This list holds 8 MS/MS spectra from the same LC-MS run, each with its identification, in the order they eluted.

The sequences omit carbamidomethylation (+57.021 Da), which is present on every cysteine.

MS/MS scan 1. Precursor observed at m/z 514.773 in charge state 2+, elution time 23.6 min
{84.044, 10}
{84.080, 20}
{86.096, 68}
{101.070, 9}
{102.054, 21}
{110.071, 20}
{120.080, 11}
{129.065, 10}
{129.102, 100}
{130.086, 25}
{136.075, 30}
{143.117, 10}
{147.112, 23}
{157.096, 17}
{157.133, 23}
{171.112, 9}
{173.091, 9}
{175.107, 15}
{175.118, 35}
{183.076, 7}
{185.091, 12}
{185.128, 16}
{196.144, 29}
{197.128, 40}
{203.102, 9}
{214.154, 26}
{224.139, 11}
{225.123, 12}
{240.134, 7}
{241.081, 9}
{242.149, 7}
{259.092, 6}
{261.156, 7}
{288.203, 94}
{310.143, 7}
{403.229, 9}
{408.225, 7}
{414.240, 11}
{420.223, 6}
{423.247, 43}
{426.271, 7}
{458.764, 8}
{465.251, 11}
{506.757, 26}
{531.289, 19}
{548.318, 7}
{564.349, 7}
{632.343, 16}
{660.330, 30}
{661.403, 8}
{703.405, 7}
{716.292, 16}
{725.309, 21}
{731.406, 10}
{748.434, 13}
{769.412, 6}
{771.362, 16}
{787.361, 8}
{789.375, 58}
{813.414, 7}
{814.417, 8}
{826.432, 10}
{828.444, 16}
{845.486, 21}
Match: SKELYFNK, very likely, 90%
Peaks accounted for:
{84.044, 10} (imm. E-H2O)
{84.080, 20} (imm. K-NH3)
{86.096, 68} (imm. L/I)
{101.070, 9} (?)
{102.054, 21} (imm. E)
{110.071, 20} (?)
{120.080, 11} (imm. F)
{129.065, 10} (?)
{129.102, 100} (y(1)-H2O)
{130.086, 25} (y(1)-NH3)
{136.075, 30} (imm. Y)
{143.117, 10} (?)
{147.112, 23} (y(1))
{157.096, 17} (?)
{157.133, 23} (?)
{171.112, 9} (?)
{173.091, 9} (?)
{175.107, 15} (?)
{175.118, 35} (?)
{183.076, 7} (?)
{185.091, 12} (?)
{185.128, 16} (?)
{196.144, 29} (?)
{197.128, 40} (?)
{203.102, 9} (?)
{214.154, 26} (?)
{224.139, 11} (?)
{225.123, 12} (?)
{240.134, 7} (?)
{241.081, 9} (?)
{242.149, 7} (?)
{259.092, 6} (?)
{261.156, 7} (y(2))
{288.203, 94} (?)
{310.143, 7} (?)
{403.229, 9} (?)
{408.225, 7} (y(3))
{414.240, 11} (?)
{420.223, 6} (?)
{423.247, 43} (?)
{426.271, 7} (?)
{458.764, 8} (?)
{465.251, 11} (?)
{506.757, 26} (?)
{531.289, 19} (?)
{548.318, 7} (?)
{564.349, 7} (?)
{632.343, 16} (?)
{660.330, 30} (?)
{661.403, 8} (?)
{703.405, 7} (?)
{716.292, 16} (?)
{725.309, 21} (?)
{731.406, 10} (?)
{748.434, 13} (?)
{769.412, 6} (?)
{771.362, 16} (?)
{787.361, 8} (?)
{789.375, 58} (?)
{813.414, 7} (y(6))
{814.417, 8} (?)
{826.432, 10} (?)
{828.444, 16} (?)
{845.486, 21} (?)
Likely also present: QIEEQDIR (2+, m/z 515.76): y(1) 175.118, b(2) 242.149, y(2) 288.203, y(3) 403.229, y(4) 531.289, y(5) 660.330, y(6) 789.375

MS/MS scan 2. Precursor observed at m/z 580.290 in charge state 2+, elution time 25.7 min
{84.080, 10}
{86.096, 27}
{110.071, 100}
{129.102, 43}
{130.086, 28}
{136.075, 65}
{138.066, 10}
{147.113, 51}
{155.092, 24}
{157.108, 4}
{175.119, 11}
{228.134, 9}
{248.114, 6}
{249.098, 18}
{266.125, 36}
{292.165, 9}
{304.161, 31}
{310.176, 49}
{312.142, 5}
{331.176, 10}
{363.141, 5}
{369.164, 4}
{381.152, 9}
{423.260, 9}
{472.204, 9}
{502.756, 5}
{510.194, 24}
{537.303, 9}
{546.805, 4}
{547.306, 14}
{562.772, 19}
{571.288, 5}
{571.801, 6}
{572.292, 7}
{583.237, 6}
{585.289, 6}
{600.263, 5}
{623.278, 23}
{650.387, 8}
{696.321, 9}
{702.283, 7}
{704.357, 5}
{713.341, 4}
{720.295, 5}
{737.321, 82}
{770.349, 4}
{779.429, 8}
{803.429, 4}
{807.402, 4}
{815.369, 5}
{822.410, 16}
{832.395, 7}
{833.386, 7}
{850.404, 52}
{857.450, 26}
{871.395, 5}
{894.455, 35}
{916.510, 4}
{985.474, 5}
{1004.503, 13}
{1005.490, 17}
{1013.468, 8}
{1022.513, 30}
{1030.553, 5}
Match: HQDELNLYK, near certain, 99%
Peaks accounted for:
{84.080, 10} (imm. K-NH3)
{86.096, 27} (imm. L/I)
{110.071, 100} (imm. H)
{129.102, 43} (y(1)-H2O)
{130.086, 28} (y(1)-NH3)
{136.075, 65} (imm. Y)
{138.066, 10} (?)
{147.113, 51} (y(1))
{155.092, 24} (?)
{157.108, 4} (?)
{175.119, 11} (?)
{228.134, 9} (internal LN)
{248.114, 6} (b(2)-H2O)
{249.098, 18} (b(2)-NH3)
{266.125, 36} (b(2))
{292.165, 9} (y(2)-H2O)
{304.161, 31} (?)
{310.176, 49} (y(2))
{312.142, 5} (b(5)++)
{331.176, 10} (?)
{363.141, 5} (b(3)-H2O)
{369.164, 4} (b(6)++)
{381.152, 9} (b(3))
{423.260, 9} (y(3))
{472.204, 9} (internal DELN)
{502.756, 5} (y(8)-H2O++)
{510.194, 24} (b(4))
{537.303, 9} (y(4))
{546.805, 4} (?)
{547.306, 14} (?)
{562.772, 19} (?)
{571.288, 5} (parent-H2O++)
{571.801, 6} (?)
{572.292, 7} (?)
{583.237, 6} (?)
{585.289, 6} (?)
{600.263, 5} (?)
{623.278, 23} (b(5))
{650.387, 8} (y(5))
{696.321, 9} (?)
{702.283, 7} (?)
{704.357, 5} (?)
{713.341, 4} (?)
{720.295, 5} (b(6)-NH3)
{737.321, 82} (b(6))
{770.349, 4} (?)
{779.429, 8} (y(6))
{803.429, 4} (?)
{807.402, 4} (?)
{815.369, 5} (?)
{822.410, 16} (a(7))
{832.395, 7} (b(7)-H2O)
{833.386, 7} (b(7)-NH3)
{850.404, 52} (b(7))
{857.450, 26} (?)
{871.395, 5} (?)
{894.455, 35} (y(7))
{916.510, 4} (?)
{985.474, 5} (a(8))
{1004.503, 13} (y(8)-H2O)
{1005.490, 17} (y(8)-NH3)
{1013.468, 8} (b(8))
{1022.513, 30} (y(8))
{1030.553, 5} (?)

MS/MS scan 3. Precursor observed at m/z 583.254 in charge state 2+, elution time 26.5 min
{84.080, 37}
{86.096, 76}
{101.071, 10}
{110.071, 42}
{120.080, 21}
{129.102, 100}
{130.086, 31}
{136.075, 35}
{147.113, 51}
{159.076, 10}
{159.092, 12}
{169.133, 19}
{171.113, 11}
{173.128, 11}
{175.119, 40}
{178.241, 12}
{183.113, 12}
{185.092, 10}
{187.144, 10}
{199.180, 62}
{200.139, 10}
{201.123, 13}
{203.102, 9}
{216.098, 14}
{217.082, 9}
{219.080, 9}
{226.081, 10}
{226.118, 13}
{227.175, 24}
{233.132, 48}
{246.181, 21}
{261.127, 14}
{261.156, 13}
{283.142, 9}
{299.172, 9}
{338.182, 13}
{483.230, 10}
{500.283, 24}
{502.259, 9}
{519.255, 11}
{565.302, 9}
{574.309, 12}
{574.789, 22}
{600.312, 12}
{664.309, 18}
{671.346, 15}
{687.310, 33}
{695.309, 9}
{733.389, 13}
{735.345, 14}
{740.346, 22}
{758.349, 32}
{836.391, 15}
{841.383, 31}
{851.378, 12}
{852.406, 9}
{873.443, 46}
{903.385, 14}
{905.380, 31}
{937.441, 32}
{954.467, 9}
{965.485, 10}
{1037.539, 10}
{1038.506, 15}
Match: M[Oxidation]IM[Oxidation]AGYEYR, near certain, 99%
Peaks accounted for:
{84.080, 37} (?)
{86.096, 76} (imm. L/I)
{101.071, 10} (?)
{110.071, 42} (?)
{120.080, 21} (?)
{129.102, 100} (?)
{130.086, 31} (?)
{136.075, 35} (imm. Y)
{147.113, 51} (?)
{159.076, 10} (?)
{159.092, 12} (?)
{169.133, 19} (?)
{171.113, 11} (?)
{173.128, 11} (?)
{175.119, 40} (y(1))
{178.241, 12} (?)
{183.113, 12} (?)
{185.092, 10} (?)
{187.144, 10} (?)
{199.180, 62} (?)
{200.139, 10} (?)
{201.123, 13} (?)
{203.102, 9} (?)
{216.098, 14} (?)
{217.082, 9} (?)
{219.080, 9} (?)
{226.081, 10} (?)
{226.118, 13} (?)
{227.175, 24} (?)
{233.132, 48} (a(2))
{246.181, 21} (?)
{261.127, 14} (b(2))
{261.156, 13} (?)
{283.142, 9} (?)
{299.172, 9} (?)
{338.182, 13} (y(2))
{483.230, 10} (?)
{500.283, 24} (?)
{502.259, 9} (?)
{519.255, 11} (?)
{565.302, 9} (?)
{574.309, 12} (?)
{574.789, 22} (?)
{600.312, 12} (?)
{664.309, 18} (?)
{671.346, 15} (?)
{687.310, 33} (y(5))
{695.309, 9} (?)
{733.389, 13} (?)
{735.345, 14} (?)
{740.346, 22} (?)
{758.349, 32} (y(6))
{836.391, 15} (?)
{841.383, 31} (y(7)-CH4SO)
{851.378, 12} (?)
{852.406, 9} (?)
{873.443, 46} (?)
{903.385, 14} (?)
{905.380, 31} (y(7))
{937.441, 32} (?)
{954.467, 9} (y(8)-CH4SO)
{965.485, 10} (?)
{1037.539, 10} (?)
{1038.506, 15} (?)

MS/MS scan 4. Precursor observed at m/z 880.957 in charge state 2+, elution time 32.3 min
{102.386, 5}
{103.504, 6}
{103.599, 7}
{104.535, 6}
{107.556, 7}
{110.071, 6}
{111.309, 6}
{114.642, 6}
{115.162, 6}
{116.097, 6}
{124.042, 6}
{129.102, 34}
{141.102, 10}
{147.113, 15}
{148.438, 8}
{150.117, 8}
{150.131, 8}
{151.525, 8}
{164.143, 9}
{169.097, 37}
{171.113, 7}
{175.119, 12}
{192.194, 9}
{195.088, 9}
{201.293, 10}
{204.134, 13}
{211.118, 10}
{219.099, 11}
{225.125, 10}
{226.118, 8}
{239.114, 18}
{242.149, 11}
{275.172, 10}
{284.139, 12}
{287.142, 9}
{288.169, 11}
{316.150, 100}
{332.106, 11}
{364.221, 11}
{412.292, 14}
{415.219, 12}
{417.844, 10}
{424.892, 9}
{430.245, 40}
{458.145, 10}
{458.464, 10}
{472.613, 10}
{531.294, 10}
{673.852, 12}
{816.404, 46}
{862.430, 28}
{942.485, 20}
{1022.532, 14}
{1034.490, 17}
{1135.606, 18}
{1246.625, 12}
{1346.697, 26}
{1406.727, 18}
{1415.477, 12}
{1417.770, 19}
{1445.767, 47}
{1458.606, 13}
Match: KALVEQTGDKFEVPAE, very likely, 90%
Peaks accounted for:
{102.386, 5} (?)
{103.504, 6} (?)
{103.599, 7} (?)
{104.535, 6} (?)
{107.556, 7} (?)
{110.071, 6} (?)
{111.309, 6} (?)
{114.642, 6} (?)
{115.162, 6} (?)
{116.097, 6} (?)
{124.042, 6} (?)
{129.102, 34} (?)
{141.102, 10} (?)
{147.113, 15} (?)
{148.438, 8} (?)
{150.117, 8} (?)
{150.131, 8} (?)
{151.525, 8} (?)
{164.143, 9} (?)
{169.097, 37} (?)
{171.113, 7} (?)
{175.119, 12} (?)
{192.194, 9} (?)
{195.088, 9} (?)
{201.293, 10} (?)
{204.134, 13} (?)
{211.118, 10} (?)
{219.099, 11} (y(2))
{225.125, 10} (?)
{226.118, 8} (?)
{239.114, 18} (?)
{242.149, 11} (?)
{275.172, 10} (?)
{284.139, 12} (?)
{287.142, 9} (?)
{288.169, 11} (?)
{316.150, 100} (y(3))
{332.106, 11} (?)
{364.221, 11} (?)
{412.292, 14} (b(4))
{415.219, 12} (y(4))
{417.844, 10} (?)
{424.892, 9} (?)
{430.245, 40} (?)
{458.145, 10} (?)
{458.464, 10} (?)
{472.613, 10} (?)
{531.294, 10} (?)
{673.852, 12} (b(12)++)
{816.404, 46} (?)
{862.430, 28} (?)
{942.485, 20} (b(9))
{1022.532, 14} (?)
{1034.490, 17} (?)
{1135.606, 18} (?)
{1246.625, 12} (?)
{1346.697, 26} (b(12))
{1406.727, 18} (?)
{1415.477, 12} (?)
{1417.770, 19} (a(13))
{1445.767, 47} (b(13))
{1458.606, 13} (?)

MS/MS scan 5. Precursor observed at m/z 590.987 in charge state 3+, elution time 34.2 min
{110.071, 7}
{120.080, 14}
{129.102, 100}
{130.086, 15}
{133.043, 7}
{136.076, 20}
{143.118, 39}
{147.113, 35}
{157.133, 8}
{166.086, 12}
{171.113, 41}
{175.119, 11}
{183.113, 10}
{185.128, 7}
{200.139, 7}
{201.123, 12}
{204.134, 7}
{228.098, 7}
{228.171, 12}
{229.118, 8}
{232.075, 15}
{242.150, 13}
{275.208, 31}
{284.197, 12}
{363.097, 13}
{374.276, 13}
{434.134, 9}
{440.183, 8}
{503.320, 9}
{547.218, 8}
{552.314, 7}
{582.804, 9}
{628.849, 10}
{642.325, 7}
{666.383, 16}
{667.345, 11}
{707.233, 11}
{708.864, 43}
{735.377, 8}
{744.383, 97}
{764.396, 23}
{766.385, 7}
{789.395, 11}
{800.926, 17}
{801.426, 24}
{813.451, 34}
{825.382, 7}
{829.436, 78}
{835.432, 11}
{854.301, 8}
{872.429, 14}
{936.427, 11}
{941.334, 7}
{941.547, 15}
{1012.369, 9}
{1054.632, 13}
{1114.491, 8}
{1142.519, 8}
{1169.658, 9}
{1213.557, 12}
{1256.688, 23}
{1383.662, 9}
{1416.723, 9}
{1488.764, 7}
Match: LGIACSDLKFYEVKK, near certain, 99%
Peaks accounted for:
{110.071, 7} (?)
{120.080, 14} (imm. F)
{129.102, 100} (y(1)-H2O)
{130.086, 15} (y(1)-NH3)
{133.043, 7} (imm. C(cam))
{136.076, 20} (imm. Y)
{143.118, 39} (a(2))
{147.113, 35} (y(1))
{157.133, 8} (internal IA-CO)
{166.086, 12} (?)
{171.113, 41} (b(2))
{175.119, 11} (?)
{183.113, 10} (?)
{185.128, 7} (internal IA)
{200.139, 7} (?)
{201.123, 12} (internal DL-CO)
{204.134, 7} (?)
{228.098, 7} (?)
{228.171, 12} (internal VK)
{229.118, 8} (internal DL)
{232.075, 15} (internal AC)
{242.150, 13} (internal GIA)
{275.208, 31} (y(2))
{284.197, 12} (b(3))
{363.097, 13} (internal CSD)
{374.276, 13} (y(3))
{434.134, 9} (internal ACSD)
{440.183, 8} (internal FYE)
{503.320, 9} (y(4))
{547.218, 8} (?)
{552.314, 7} (?)
{582.804, 9} (?)
{628.849, 10} (y(10)++)
{642.325, 7} (?)
{666.383, 16} (y(5))
{667.345, 11} (?)
{707.233, 11} (?)
{708.864, 43} (y(11)++)
{735.377, 8} (y(12)-H2O++)
{744.383, 97} (y(12)++)
{764.396, 23} (?)
{766.385, 7} (?)
{789.395, 11} (?)
{800.926, 17} (y(13)++)
{801.426, 24} (y(13)++ M+1)
{813.451, 34} (y(6))
{825.382, 7} (?)
{829.436, 78} (y(14)++)
{835.432, 11} (?)
{854.301, 8} (?)
{872.429, 14} (?)
{936.427, 11} (?)
{941.334, 7} (?)
{941.547, 15} (y(7))
{1012.369, 9} (?)
{1054.632, 13} (y(8))
{1114.491, 8} (?)
{1142.519, 8} (?)
{1169.658, 9} (y(9))
{1213.557, 12} (?)
{1256.688, 23} (y(10))
{1383.662, 9} (?)
{1416.723, 9} (y(11))
{1488.764, 7} (?)

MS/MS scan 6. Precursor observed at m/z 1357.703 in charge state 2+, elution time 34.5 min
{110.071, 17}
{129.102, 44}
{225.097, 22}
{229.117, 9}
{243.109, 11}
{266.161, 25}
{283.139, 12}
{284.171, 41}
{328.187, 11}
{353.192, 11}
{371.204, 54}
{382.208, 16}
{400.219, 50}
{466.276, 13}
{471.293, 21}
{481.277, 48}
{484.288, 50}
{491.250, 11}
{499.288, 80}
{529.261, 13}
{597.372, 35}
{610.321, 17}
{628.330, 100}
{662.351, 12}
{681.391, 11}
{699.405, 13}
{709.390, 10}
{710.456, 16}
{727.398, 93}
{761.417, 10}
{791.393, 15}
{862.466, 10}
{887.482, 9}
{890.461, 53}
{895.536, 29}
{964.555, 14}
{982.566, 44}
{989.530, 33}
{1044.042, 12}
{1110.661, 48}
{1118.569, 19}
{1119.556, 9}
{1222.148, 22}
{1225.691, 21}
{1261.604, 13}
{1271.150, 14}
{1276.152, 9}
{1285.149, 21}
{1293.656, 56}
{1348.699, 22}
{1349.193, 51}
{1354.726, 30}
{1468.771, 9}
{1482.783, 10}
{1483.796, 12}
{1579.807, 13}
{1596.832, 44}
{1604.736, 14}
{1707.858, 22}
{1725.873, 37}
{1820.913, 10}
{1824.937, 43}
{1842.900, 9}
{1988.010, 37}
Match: VGDKVEVYVENQEDKSGQLILSHK, near certain, 98%
Peaks accounted for:
{110.071, 17} (imm. H)
{129.102, 44} (a(2))
{225.097, 22} (internal SH)
{229.117, 9} (internal VE)
{243.109, 11} (internal NQ)
{266.161, 25} (y(2)-H2O)
{283.139, 12} (?)
{284.171, 41} (y(2))
{328.187, 11} (internal VEV)
{353.192, 11} (y(3)-H2O)
{371.204, 54} (y(3))
{382.208, 16} (b(4)-H2O)
{400.219, 50} (b(4))
{466.276, 13} (y(4)-H2O)
{471.293, 21} (a(5))
{481.277, 48} (b(5)-H2O)
{484.288, 50} (y(4))
{491.250, 11} (internal VEVY)
{499.288, 80} (b(5))
{529.261, 13} (?)
{597.372, 35} (y(5))
{610.321, 17} (b(6)-H2O)
{628.330, 100} (b(6))
{662.351, 12} (?)
{681.391, 11} (?)
{699.405, 13} (a(7))
{709.390, 10} (b(7)-H2O)
{710.456, 16} (y(6))
{727.398, 93} (b(7))
{761.417, 10} (?)
{791.393, 15} (?)
{862.466, 10} (a(8))
{887.482, 9} (?)
{890.461, 53} (b(8))
{895.536, 29} (y(8))
{964.555, 14} (y(9)-H2O)
{982.566, 44} (y(9))
{989.530, 33} (b(9))
{1044.042, 12} (y(18)++)
{1110.661, 48} (y(10))
{1118.569, 19} (b(10))
{1119.556, 9} (?)
{1222.148, 22} (y(21)++)
{1225.691, 21} (y(11))
{1261.604, 13} (?)
{1271.150, 14} (y(22)-NH3++)
{1276.152, 9} (?)
{1285.149, 21} (?)
{1293.656, 56} (?)
{1348.699, 22} (parent-H2O++)
{1349.193, 51} (parent-NH3++)
{1354.726, 30} (y(12))
{1468.771, 9} (?)
{1482.783, 10} (y(13))
{1483.796, 12} (y(13) M+1)
{1579.807, 13} (y(14)-NH3)
{1596.832, 44} (y(14))
{1604.736, 14} (b(14))
{1707.858, 22} (y(15)-H2O)
{1725.873, 37} (y(15))
{1820.913, 10} (?)
{1824.937, 43} (y(16))
{1842.900, 9} (?)
{1988.010, 37} (y(17))

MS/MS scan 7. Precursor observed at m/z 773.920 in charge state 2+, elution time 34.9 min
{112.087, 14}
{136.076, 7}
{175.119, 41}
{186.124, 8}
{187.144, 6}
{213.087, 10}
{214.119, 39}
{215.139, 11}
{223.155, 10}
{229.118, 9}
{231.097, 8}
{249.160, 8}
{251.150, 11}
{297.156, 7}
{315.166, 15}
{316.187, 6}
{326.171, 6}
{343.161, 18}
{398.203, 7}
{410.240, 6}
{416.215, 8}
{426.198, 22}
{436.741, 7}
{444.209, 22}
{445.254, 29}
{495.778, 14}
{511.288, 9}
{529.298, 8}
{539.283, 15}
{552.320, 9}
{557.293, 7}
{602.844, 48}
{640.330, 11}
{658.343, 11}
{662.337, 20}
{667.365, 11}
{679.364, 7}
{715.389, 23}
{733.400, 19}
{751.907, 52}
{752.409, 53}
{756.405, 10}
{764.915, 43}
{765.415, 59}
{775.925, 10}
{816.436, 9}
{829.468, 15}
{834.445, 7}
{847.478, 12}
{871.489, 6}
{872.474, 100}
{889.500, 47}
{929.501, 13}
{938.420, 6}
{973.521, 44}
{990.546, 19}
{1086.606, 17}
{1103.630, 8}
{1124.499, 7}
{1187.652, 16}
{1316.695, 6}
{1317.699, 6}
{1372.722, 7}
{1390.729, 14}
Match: GGVETLTPISFNRR, near certain, 99%
Peaks accounted for:
{112.087, 14} (imm. R-NH3)
{136.076, 7} (?)
{175.119, 41} (y(1))
{186.124, 8} (a(3))
{187.144, 6} (internal TL-CO)
{213.087, 10} (internal ET-H2O)
{214.119, 39} (b(3))
{215.139, 11} (internal TL)
{223.155, 10} (?)
{229.118, 9} (internal VE)
{231.097, 8} (internal ET)
{249.160, 8} (?)
{251.150, 11} (?)
{297.156, 7} (?)
{315.166, 15} (a(4))
{316.187, 6} (internal TLT)
{326.171, 6} (?)
{343.161, 18} (b(4))
{398.203, 7} (?)
{410.240, 6} (?)
{416.215, 8} (a(5))
{426.198, 22} (b(5)-H2O)
{436.741, 7} (y(7)-NH3++)
{444.209, 22} (b(5))
{445.254, 29} (?)
{495.778, 14} (y(8)++)
{511.288, 9} (?)
{529.298, 8} (a(6))
{539.283, 15} (b(6)-H2O)
{552.320, 9} (y(9)++)
{557.293, 7} (b(6))
{602.844, 48} (y(10)++)
{640.330, 11} (b(7)-H2O)
{658.343, 11} (b(7))
{662.337, 20} (y(5)-NH3)
{667.365, 11} (y(11)++)
{679.364, 7} (y(5))
{715.389, 23} (internal PISFNR)
{733.400, 19} (?)
{751.907, 52} (?)
{752.409, 53} (?)
{756.405, 10} (?)
{764.915, 43} (parent-H2O++)
{765.415, 59} (parent-H2O++ M+1)
{775.925, 10} (?)
{816.436, 9} (?)
{829.468, 15} (?)
{834.445, 7} (?)
{847.478, 12} (?)
{871.489, 6} (y(7)-H2O)
{872.474, 100} (y(7)-NH3)
{889.500, 47} (y(7))
{929.501, 13} (?)
{938.420, 6} (?)
{973.521, 44} (y(8)-NH3)
{990.546, 19} (y(8))
{1086.606, 17} (y(9)-NH3)
{1103.630, 8} (y(9))
{1124.499, 7} (?)
{1187.652, 16} (y(10)-NH3)
{1316.695, 6} (y(11)-NH3)
{1317.699, 6} (y(11)-NH3 M+1)
{1372.722, 7} (b(13))
{1390.729, 14} (?)

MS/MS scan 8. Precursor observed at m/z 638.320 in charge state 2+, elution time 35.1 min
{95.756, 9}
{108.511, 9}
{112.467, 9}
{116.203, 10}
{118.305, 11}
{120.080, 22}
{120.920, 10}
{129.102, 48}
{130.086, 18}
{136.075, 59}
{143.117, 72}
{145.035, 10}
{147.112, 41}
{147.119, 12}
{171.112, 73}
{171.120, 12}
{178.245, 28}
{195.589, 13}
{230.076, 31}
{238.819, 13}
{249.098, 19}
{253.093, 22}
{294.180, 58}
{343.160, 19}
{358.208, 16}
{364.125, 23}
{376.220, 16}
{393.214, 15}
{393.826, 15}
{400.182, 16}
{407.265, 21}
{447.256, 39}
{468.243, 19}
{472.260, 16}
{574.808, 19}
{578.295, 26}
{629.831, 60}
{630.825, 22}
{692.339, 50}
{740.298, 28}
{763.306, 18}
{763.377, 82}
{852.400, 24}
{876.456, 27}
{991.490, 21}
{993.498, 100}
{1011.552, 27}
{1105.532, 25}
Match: GINDLANMAQTK, near certain, 99%
Peaks accounted for:
{95.756, 9} (?)
{108.511, 9} (?)
{112.467, 9} (?)
{116.203, 10} (?)
{118.305, 11} (?)
{120.080, 22} (?)
{120.920, 10} (?)
{129.102, 48} (y(1)-H2O)
{130.086, 18} (y(1)-NH3)
{136.075, 59} (?)
{143.117, 72} (a(2))
{145.035, 10} (?)
{147.112, 41} (y(1))
{147.119, 12} (?)
{171.112, 73} (b(2))
{171.120, 12} (?)
{178.245, 28} (?)
{195.589, 13} (?)
{230.076, 31} (?)
{238.819, 13} (?)
{249.098, 19} (?)
{253.093, 22} (?)
{294.180, 58} (?)
{343.160, 19} (internal IND)
{358.208, 16} (y(3)-H2O)
{364.125, 23} (?)
{376.220, 16} (y(3))
{393.214, 15} (?)
{393.826, 15} (?)
{400.182, 16} (b(4))
{407.265, 21} (?)
{447.256, 39} (y(4))
{468.243, 19} (?)
{472.260, 16} (?)
{574.808, 19} (?)
{578.295, 26} (y(5))
{629.831, 60} (?)
{630.825, 22} (?)
{692.339, 50} (y(6))
{740.298, 28} (?)
{763.306, 18} (?)
{763.377, 82} (y(7))
{852.400, 24} (?)
{876.456, 27} (y(8))
{991.490, 21} (y(9))
{993.498, 100} (?)
{1011.552, 27} (?)
{1105.532, 25} (y(10))

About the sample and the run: The biological material was derived from Prevotella intermedia ATCC 25611 = DSM 20706. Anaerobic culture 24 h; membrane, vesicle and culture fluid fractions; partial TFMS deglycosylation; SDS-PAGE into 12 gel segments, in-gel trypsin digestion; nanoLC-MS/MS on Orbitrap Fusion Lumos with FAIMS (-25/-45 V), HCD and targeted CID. Experimental condition: strain: ATCC 25611; medium: brain-heart infusion and tryptic soy broth with hemin, vitamin K and cysteine; time: 24 h growth. Protein cleavage by trypsin. The instrument in this experiment was Orbitrap Fusion Lumos.